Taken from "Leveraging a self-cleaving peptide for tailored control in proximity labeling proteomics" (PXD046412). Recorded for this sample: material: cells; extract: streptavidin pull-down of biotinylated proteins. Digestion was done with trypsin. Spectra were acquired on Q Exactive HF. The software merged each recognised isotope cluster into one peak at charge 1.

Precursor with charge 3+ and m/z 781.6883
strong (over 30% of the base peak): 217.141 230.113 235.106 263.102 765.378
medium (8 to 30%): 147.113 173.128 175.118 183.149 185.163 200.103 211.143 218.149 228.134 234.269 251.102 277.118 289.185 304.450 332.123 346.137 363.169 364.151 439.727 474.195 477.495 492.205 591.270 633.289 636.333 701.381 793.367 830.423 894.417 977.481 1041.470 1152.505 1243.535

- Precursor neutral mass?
  2342.043 Da, calculated as (m/z − 1.00728) × 3.

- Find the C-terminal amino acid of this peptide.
  K, lysine.

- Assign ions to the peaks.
  147.113 [y1 +K]; 218.149 [y2 +A]; 289.185 [y3 +A]; 636.333 [y6 +SM(ox)I]; 765.378 [y7 +E]; 894.417 [y8 +E]; 1041.470 [y9 +F]; 263.102 [b2 +DF]; 364.151 [b3 +T]; 492.205 [b4 +Q]; 591.270 [b5 +V]; 701.381 [y7-CH4SO]; 830.423 [y8-CH4SO]; 1152.505 [y10-NH3]; 346.137 [b3-H2O]; 474.195 [b4-H2O]; 235.106 [a2]; 200.103 [AQ internal]; 228.134 [QV internal]; 230.113 [TQ internal]; 251.102 [SY internal]; 277.118 [FE internal]

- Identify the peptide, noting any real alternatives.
  DFTQVFDSYAQFEESM(ox)IAAK (prob. 0.99)

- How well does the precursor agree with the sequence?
  m/z calculated: 781.6877. Resulting error: +0.8 ppm.

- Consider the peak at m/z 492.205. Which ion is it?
  The peak at m/z 492.205 comes from b4, that is, the first 4 residues (DFTQ), charge 1+.

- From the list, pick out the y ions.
  y1, y2, y3, y6, y7, y8 and y9.

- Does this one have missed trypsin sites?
  Zero.